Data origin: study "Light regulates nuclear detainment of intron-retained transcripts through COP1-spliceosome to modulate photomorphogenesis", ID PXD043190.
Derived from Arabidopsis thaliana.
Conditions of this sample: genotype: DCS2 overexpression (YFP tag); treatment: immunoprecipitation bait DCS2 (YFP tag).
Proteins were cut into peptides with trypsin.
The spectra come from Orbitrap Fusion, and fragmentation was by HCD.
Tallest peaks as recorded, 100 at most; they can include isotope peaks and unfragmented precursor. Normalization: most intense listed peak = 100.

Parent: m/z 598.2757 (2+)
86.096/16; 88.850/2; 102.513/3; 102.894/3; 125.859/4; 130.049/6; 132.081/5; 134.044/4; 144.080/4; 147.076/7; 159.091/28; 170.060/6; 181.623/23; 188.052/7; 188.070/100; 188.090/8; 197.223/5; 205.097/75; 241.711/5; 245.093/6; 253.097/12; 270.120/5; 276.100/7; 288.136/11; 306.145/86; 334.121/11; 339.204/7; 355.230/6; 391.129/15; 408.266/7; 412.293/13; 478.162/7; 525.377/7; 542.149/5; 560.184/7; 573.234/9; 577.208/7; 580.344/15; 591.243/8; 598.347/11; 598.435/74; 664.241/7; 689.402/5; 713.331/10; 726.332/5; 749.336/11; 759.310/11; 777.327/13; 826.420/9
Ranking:
1. WM[Oxidation]QDSLITW, high, 99%
Elemental formula: C55H78N12O16S
Monoisotopic mass: 1194.5379 Da
Error: -0.9 ppm
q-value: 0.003
Measured neutral mass: 1194.537 Da
Termini: one end was not made by the enzyme
Stretches of unproven order: W1-M2, Q3-D4
Peak assignments:
| m/z | ion |
|---|---|
| 86.096 | imm L/I |
| 159.091 | imm W |
| 205.097 | y(1) |
| 276.100 | int(M[Oxidation]Q) |
| 288.136 | y(2)-H2O |
| 306.145 | y(2) |
| 334.121 | b(2) |
| 391.129 | int(M[Oxidation]QD) |
| 478.162 | int(M[Oxidation]QDS) |
| 560.184 | b(4)-NH3 |
| 577.208 | b(4) |
| 664.241 | b(5) |
| 713.331 | b(6)-CH4SO |
| 759.310 | b(6)-H2O |
| 777.327 | b(6) |